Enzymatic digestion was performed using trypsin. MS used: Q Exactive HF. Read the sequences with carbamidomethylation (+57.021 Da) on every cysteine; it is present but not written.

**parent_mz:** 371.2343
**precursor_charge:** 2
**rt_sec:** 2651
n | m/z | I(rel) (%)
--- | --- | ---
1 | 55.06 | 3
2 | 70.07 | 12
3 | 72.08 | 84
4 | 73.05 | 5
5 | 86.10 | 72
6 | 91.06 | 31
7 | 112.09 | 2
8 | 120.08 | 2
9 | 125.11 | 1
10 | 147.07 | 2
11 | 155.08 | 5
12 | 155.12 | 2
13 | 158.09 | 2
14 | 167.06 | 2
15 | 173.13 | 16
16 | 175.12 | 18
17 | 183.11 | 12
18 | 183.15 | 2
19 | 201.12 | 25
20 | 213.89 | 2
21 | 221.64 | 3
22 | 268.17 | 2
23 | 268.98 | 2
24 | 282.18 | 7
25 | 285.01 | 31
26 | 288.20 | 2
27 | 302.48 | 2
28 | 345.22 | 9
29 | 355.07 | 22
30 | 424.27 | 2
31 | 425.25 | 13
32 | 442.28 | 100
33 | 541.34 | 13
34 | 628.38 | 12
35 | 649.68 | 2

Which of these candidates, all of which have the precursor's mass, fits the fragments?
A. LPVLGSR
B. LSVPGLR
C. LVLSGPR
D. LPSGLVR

Answer: B
Count the b and y ions that match: 2 for A, 8 for B, 2 for C and 2 for D.

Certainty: 99%
Ions assigned: 70.07 P immonium; 72.08 V immonium; 86.10 L/I immonium; 112.09 R-17 immonium; 155.08 internal PG; 158.09 y1-17; 173.13 a2; 175.12 y1; 183.11 b2-18; 201.12 b2; 221.64 y4(2+); 268.17 internal PGL; 282.18 b3-18; 288.20 y2; 345.22 y3; 424.27 y4-18; 425.25 y4-17; 442.28 y4; 541.34 y5; 628.38 y6